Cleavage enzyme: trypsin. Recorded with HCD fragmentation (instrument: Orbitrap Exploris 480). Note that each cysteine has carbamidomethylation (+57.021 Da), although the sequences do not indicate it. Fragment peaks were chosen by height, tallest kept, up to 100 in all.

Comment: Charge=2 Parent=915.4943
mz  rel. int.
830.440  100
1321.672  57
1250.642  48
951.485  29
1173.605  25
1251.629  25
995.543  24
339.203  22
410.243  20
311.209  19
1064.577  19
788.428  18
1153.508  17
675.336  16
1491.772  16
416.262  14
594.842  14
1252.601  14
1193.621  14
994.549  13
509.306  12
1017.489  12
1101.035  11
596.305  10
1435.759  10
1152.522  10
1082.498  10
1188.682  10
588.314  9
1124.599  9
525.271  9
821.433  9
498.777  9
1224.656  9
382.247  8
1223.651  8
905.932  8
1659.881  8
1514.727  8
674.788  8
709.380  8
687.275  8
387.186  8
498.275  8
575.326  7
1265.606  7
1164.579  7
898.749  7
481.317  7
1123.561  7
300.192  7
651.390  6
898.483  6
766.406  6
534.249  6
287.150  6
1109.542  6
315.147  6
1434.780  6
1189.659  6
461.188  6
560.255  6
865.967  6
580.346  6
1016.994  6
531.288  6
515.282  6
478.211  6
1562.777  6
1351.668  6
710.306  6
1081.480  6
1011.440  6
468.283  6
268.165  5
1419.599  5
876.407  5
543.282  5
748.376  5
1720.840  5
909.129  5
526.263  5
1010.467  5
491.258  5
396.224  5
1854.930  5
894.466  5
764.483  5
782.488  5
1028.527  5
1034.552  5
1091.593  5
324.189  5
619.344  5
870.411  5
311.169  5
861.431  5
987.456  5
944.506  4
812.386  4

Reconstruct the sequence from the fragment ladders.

The precursor is at m/z 915.4943, its charge is 2+, and its neutral mass is 1828.974 Da.

y fragments, read from the C-terminus, starting with one water and one proton (19.018):
y? 416.262: +397.244 = a gap, left open
y? 531.288: +115.026 = D
y? 588.314: +57.026 = G
y? 675.336: +87.022 = S
y? 788.428: +113.092 = L/I
y? 951.485: +163.057 = Y
y? 1064.577: +113.092 = L/I
y? 1193.621: +129.044 = E
y? 1250.642: +57.021 = G
y? 1321.672: +71.030 = A
y? 1491.772: +170.100 = a mass that would fit A + V, or G + L/I
y? 1659.881: +168.109 = a mass that would fit A + P
Intact peptide (MH+) less the final y ion: 170.10 = a mass that would fit A + V, or G + L/I

b ladder as read from the N-terminus, with a proton (1.007) as the base:
b? 268.165: +267.158 = a gap, left open
b? 339.203: +71.038 = A
b? 396.224: +57.021 = G
b? 509.306: +113.082 = L/I
b? 580.346: +71.040 = A
b? 766.406: +186.060 = a mass that would fit W, or A + D, or E + G

Between the cleavages of b 268.165 and y 1659.881, by the precursor mass: 97.06 = P

Result: [gap 170.10]PAGLAGELYLSGD[gap 397.244], incomplete where a mass is shown. Mass does not tell L from I, so L stands for either.

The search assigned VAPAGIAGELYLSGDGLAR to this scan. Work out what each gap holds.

Gap 170.10 -> VA (170.106)
Gap 397.244 -> GLAR (397.244)
Peptide mass: 1828.968 Da (calculated).

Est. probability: 99%
Fragment matches: 830.440 -> y17^2+, 1321.672 -> y13, 1250.642 -> y12, 951.485 -> y9, 339.203 -> b4, 410.243 -> internal PAGIA, 311.209 -> a4, 1064.577 -> y10, 788.428 -> y8, 675.336 -> y7, 1491.772 -> y15, 416.262 -> y4, 1193.621 -> y11, 509.306 -> b6, 588.314 -> y6, 821.433 -> y17-H2O^2+, 1224.656 -> b13-H2O, 1659.881 -> y17, 709.380 -> y14-NH3^2+, 481.317 -> a6, 766.406 -> b9, 1434.780 -> y14, 865.967 -> y18^2+, 580.346 -> b7, 531.288 -> y5, 268.165 -> b3, 396.224 -> b5